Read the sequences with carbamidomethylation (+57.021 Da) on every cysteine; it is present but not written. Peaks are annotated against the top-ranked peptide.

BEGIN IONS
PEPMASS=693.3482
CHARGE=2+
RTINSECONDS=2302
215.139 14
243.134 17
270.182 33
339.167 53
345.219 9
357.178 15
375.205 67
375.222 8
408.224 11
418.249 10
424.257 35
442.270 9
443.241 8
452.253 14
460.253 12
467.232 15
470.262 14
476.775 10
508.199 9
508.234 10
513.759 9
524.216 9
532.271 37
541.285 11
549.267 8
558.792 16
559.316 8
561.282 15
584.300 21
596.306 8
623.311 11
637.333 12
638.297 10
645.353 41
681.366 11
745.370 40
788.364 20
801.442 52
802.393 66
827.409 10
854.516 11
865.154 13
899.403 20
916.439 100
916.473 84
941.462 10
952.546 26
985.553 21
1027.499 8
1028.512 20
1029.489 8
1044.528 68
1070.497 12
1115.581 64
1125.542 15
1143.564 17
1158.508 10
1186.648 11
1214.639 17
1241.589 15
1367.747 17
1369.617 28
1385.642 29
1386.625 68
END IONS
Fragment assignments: 375.205 y3+ +PMK, 561.282 y4+ +W, 745.370 y6+ +PS, 802.393 y7+ +G, 916.439 y8+ +N, 1143.564 y10+ +NL, 243.134 b2+ +EL, 357.178 b3+ +N, 470.262 b4+ +L, 584.300 b5+ +N, 899.403 y8-NH3+, 339.167 b3-H2O+, 452.253 b4-H2O+, 623.311 b6-H2O+, 215.139 a2+, 442.270 a4+
Call: ELNLNGPSWPMK (confidence 0.99)
PTMs: none | Molecular formula: C62H96N16O18S | Calculated monoisotopic mass: 1384.6809 Da | Precursor error: +0.7 ppm | Intensity explained: 33% | Backbone bonds with an ion: 7 of 11 | Source protein: Chemotaxis protein methyltransferase (CCNA_00444, A0A0H3C6W0) | Protein positions: 217-228 | Taxon: Caulobacter vibrioides | Precursor neutral mass: 1384.682 Da | Order taken from the database: E1-L2, P7-S8, P10-K12

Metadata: Origin (species): Caulobacter vibrioides NA1000. Sample details: strain: NA1000; material: whole cells. Protein digestion was performed with trypsin. Data were collected on timsTOF Pro.